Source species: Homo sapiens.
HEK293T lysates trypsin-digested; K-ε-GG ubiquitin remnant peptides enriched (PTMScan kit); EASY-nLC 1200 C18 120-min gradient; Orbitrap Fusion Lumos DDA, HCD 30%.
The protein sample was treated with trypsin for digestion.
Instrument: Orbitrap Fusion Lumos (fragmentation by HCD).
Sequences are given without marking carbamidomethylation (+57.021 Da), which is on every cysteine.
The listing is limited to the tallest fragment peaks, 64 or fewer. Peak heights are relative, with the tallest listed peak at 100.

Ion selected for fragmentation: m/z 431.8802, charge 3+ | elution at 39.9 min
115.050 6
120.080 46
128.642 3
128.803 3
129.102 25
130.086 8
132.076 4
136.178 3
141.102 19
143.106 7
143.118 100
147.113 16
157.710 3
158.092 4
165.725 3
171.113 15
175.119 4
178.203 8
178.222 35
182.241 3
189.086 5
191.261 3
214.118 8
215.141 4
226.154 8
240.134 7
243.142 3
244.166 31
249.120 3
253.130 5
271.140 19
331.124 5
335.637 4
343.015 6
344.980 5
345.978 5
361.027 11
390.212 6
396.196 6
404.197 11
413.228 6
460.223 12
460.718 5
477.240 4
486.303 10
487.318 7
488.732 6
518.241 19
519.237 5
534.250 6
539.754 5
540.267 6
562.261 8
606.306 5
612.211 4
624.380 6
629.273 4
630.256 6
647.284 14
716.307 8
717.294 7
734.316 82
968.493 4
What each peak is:
- 120.080: immonium F
- 129.102: y1-H2O
- 130.086: y1-NH3
- 143.118: a2
- 147.113: y1
- 171.113: b2
- 226.154: y2-H2O
- 244.166: y2
- 331.124: internal-SEN
- 390.212: internal-FK(gg)
- 404.197: y3
- 488.732: y7 2+
- 518.241: y4
- 562.261: y8 2+
- 629.273: y5-H2O
- 630.256: y5-NH3
- 647.284: y5
- 716.307: y6-H2O
- 717.294: y6-NH3
- 734.316: y6
Assignment: GLFK(gg)SENCPK [99%]
PTMs: a diglycine remnant of ubiquitin on K4; Precursor mass error: +0.3 ppm; Intensity explained: 60%; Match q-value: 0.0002; From protein: La-related protein 4 (LARP4, Q71RC2); Neutral mass: 1292.619 Da